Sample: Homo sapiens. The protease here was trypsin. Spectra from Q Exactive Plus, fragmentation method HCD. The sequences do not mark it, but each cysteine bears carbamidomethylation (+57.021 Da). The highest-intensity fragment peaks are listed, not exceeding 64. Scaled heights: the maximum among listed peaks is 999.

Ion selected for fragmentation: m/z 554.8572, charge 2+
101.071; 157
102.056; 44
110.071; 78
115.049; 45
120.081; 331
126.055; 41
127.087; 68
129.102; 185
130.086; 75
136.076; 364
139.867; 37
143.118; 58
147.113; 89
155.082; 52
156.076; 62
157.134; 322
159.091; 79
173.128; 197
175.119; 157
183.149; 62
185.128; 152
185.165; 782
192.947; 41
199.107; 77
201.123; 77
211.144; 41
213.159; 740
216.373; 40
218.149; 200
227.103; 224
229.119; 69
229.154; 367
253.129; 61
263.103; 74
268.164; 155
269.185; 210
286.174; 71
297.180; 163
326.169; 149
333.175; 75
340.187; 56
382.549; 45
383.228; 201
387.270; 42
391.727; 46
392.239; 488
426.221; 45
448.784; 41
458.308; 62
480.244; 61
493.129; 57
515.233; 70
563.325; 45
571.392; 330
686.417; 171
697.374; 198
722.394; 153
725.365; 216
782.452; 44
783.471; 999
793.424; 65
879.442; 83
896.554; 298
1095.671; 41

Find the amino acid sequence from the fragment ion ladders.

The precursor's neutral mass is 1107.700 Da, given m/z 554.8572 and charge 2+.

y ions: C-terminus first, starting mass water plus a proton (19.018):
y1 175.119: +156.101 = R
y3 387.270: +212.151 = a gap that fits L/I + V (order open)
y4 458.308: +71.038 = A
y5 571.392: +113.084 = L/I
y6 686.417: +115.025 = D
y7 783.471: +97.054 = P
y8 896.554: +113.083 = L/I
Delta mass, final y ion to intact peptide (MH+): 212.15 = a gap that fits L/I + V (order open)

Reading, N- to C-terminus: [212.15]LPDLA[212.151]R (unresolved stretches are given as masses). L = Leu or Ile.

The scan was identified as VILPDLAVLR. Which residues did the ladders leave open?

212.15 = VI (calculated 212.152)
212.151 = VL (calculated 212.152)
Whole peptide: calculated 1107.702 Da, measured 1107.700.

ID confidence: high
What each peak is: y1 = 175.119, y3 = 387.270, y4 = 458.308, y5 = 571.392, y6 = 686.417, y7 = 783.471, y7++ = 392.239, y8 = 896.554, y8++ = 448.784, b2 = 213.159, a2 = 185.165, internal LA-CO = 157.134, internal LP-CO = 183.149, internal LA = 185.128, internal DL-CO = 201.123, internal LP = 211.144, internal DL = 229.119, internal LPD = 326.169